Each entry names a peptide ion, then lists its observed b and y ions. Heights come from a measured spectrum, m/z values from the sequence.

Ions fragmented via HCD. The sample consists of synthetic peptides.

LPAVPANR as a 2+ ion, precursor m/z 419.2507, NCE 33
'175.1190','23' y1+
'211.1441','11' b2+
'229.1295','6' y4++
'282.1812','16' b3+
'362.7086','25' y7++
'457.2518','100' y4+
'556.3202','21' y5+
'627.3573','42' y6+
'724.4100','13' y7+

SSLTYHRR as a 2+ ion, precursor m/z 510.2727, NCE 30
'175.0713','14' b2+
'175.1190','100' y1+
'288.1554','5' b3+
'316.1748','10' y4++
'366.6986','18' y5++
'423.2407','20' y6++
'466.7567','13' y7++
'468.2790','11' y3+
'631.3423','5' y4+
'732.3900','14' y5+
'845.4265','31' b7+

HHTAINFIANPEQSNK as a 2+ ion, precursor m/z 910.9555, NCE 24
'261.1557','5' y2+
'275.1251','100' b2+
'348.1878','16' y3+
'376.1728','10' b3+
'447.2099','7' b4+
'476.2463','11' y4+
'560.2883','22' b10++
'560.2939','22' b5+
'674.3369','12' b6+
'702.3417','43' y6+
'737.3653','5' b13++
'780.8813','5' b14++
'816.3846','20' y7+
'821.4053','12' b7+
'842.4261','65' y15++
'887.4218','20' y8+
'934.4894','16' b8+
'1000.5058','12' y9+
'1005.5265','22' b9+
'1119.5695','28' b10+
'1147.5742','6' y10+
'1261.6172','25' y11+
'1345.6648','10' b12+
'1374.7012','9' y12+
'1445.7383','21' y13+
'1473.7234','5' b13+
'1546.7860','54' y14+

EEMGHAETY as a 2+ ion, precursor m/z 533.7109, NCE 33
'182.0812','100' y1+
'259.0925','11' b2+
'283.1288','46' y2+
'584.2133','9' b5+
'620.2675','4' y5+
'655.2504','11' b6+
'677.2889','8' y6+
'784.2930','11' b7+
'808.3294','12' y7+
'885.3407','6' b8+

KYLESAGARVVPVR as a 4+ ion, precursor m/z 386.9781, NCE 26
'175.1190','11' y1+
'186.1237','3' y3++
'267.6497','1' b4++
'274.1874','3' y2+
'292.1656','4' b2+
'308.8628','1' y9+++
'311.1658','1' b5++
'337.8734','1' y10+++
'359.2014','1' b10+++
'363.2427','1' y6++
'371.2401','21' y3+
'380.8876','1' y11+++
'398.7612','4' y7++
'405.2496','11' b3+
'427.2720','100' y8++
'462.7905','34' y9++
'470.3085','1' y4+
'488.7642','4' b9++
'506.3065','33' y10++
'534.2922','6' b4+
'538.2984','4' b10++
'569.3770','2' y5+
'570.8278','1' y11++
'587.8326','1' b11++
'621.3243','5' b5+

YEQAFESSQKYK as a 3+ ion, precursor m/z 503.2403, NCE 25
'147.1128','5' y1+
'283.6685','1' y4++
'293.1132','45' b2+
'310.1761','5' y2+
'327.1845','2' y5++
'370.7005','13' y6++
'421.1718','8' b3+
'435.2218','5' y7++
'438.2711','3' y3+
'492.2089','6' b4+
'508.7560','18' y8++
'544.2745','42' y9++
'566.3297','3' y4+
'608.3038','100' y10++
'639.2773','3' b5+
'653.3617','6' y5+
'672.8251','56' y11++
'681.3041','1' b11++
'740.3937','13' y6+
'768.3199','2' b6+
'855.3519','1' b7+
'869.4363','8' y7+
'1016.5048','6' y8+
'1087.5419','3' y9+
'1198.5375','1' b10+

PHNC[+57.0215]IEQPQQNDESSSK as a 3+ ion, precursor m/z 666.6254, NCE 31
'147.1128','11' y1+
'234.1448','6' y2+
'235.1190','13' b2+
'321.1768','8' y3+
'349.1619','6' b3+
'376.1632','17' b6++
'408.2089','8' y4+
'440.1925','11' b7++
'488.7189','6' b8++
'509.1925','17' b4+
'511.7229','4' y9++
'537.2515','22' y5+
'552.7482','4' b9++
'560.2493','100' y10++
'622.2766','36' b5+
'624.2786','5' y11++
'652.2784','14' y6+
'751.3192','37' b6+
'766.3214','32' y7+
'879.3777','59' b7+
'894.3799','35' y8+
'1022.4385','7' y9+
'1119.4912','47' y10+

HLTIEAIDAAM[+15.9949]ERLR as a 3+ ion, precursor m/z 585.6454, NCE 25
'175.1190','5' y1+
'222.6557','7' y3++
'251.1503','100' b2+
'287.1770','1' y4++
'288.2030','1' y2+
'333.1845','1' b6++
'352.1979','8' b3+
'360.6947','1' y5++
'389.7265','1' b7++
'396.2133','1' y6++
'431.7318','33' y7++
'444.3041','1' y3+
'465.2820','2' b4+
'482.7585','1' b9++
'489.2453','1' y8++
'518.2771','1' b10++
'545.7873','1' y9++
'581.3058','8' y10++
'594.3246','2' b5+
'645.8271','7' y11++
'665.3617','2' b6+
'702.3692','12' y12++
'734.3666','1' b13++
'752.8931','98' y13++
'778.4457','2' b7+
'790.9087','1' b14++
'791.4193','1' y6+
'809.4351','27' y14++
'862.4564','1' y7+
'893.4727','4' b8+
'1311.6249','1' b12+

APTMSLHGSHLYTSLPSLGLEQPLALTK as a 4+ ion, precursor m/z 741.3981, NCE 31
'147.1128','11' y1+
'169.0972','4' b2+
'248.1605','22' y2+
'270.1448','2' b3+
'321.7129','15' y6++
'361.2445','15' y3+
'401.1853','1' b4+
'432.2816','16' y4+
'450.2635','3' y8++
'506.8055','3' y9++
'510.2400','6' b10++
'535.3162','1' y10++
'545.3657','4' y5+
'565.2838','3' b16+++
'566.7820','9' b11++
'594.2944','4' b17+++
'601.3014','2' b6+
'642.4185','100' y6+
'648.3137','11' b12++
'650.9963','7' b19+++
'683.9006','8' y13++
'698.8375','14' b13++
'738.3604','4' b7+
'770.4771','24' y7+
'798.8956','39' b15++
'847.4219','5' b16++
'882.4138','24' b9+
'890.9380','23' b17++
'899.5197','38' y8+
'939.4932','4' b27+++
'947.4800','4' b18++
'975.9907','36' b19++
'1012.6037','8' y9+
'1032.5327','4' b20++
'1069.6252','24' y10+
'1097.0541','5' b21++
'1132.5568','4' b11+
'1161.0834','3' b22++
'1269.7413','2' y12+
'1295.6201','3' b12+
'1396.6678','1' b13+
'1483.6998','2' b14+
'1596.7839','7' b15+

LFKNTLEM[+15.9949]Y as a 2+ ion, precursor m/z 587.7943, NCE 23
'182.0812','26' y1+
'261.1598','38' b2+
'329.1166','77' y2+
'359.2183','1' b6++
'389.2547','6' b3+
'423.7396','11' b7++
'457.7180','1' y7++
'458.1591','28' y3+
'497.2573','68' b8++
'503.2976','7' b4+
'531.2523','8' y8++
'571.2432','12' y4+
'604.3453','16' b5+
'672.2909','6' y5+
'717.4294','39' b6+
'786.3339','15' y6+
'846.4720','59' b7+
'914.4288','100' y7+
'993.5074','28' b8+
'1061.4972','32' y8+

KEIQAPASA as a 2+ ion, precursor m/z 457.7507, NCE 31
'177.0870','89' y2+
'248.1241','5' y3+
'250.1474','6' b4++
'258.1448','7' b2+
'285.6659','4' b5++
'334.1923','6' b6++
'345.1768','31' y4+
'371.2289','10' b3+
'413.2269','3' b8++
'416.2140','10' y5+
'499.2875','13' b4+
'570.3246','100' b5+
'667.3774','7' b6+
'738.4145','53' b7+
'825.4465','8' b8+

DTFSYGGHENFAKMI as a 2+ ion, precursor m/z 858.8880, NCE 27
'217.0819','25' b2+
'263.1424','22' y2+
'391.2374','49' y3+
'433.1774','27' b8++
'451.1823','22' b4+
'462.2745','16' y4+
'677.3165','23' y12++
'723.3858','20' y6+
'727.8204','33' b13++
'750.8506','27' y13++
'793.3406','100' b14++
'852.4284','21' y7+
'1046.5088','19' y9+
'1103.5303','51' y10+
'1255.5015','32' b11+
'1266.5936','21' y11+
'1326.5386','68' b12+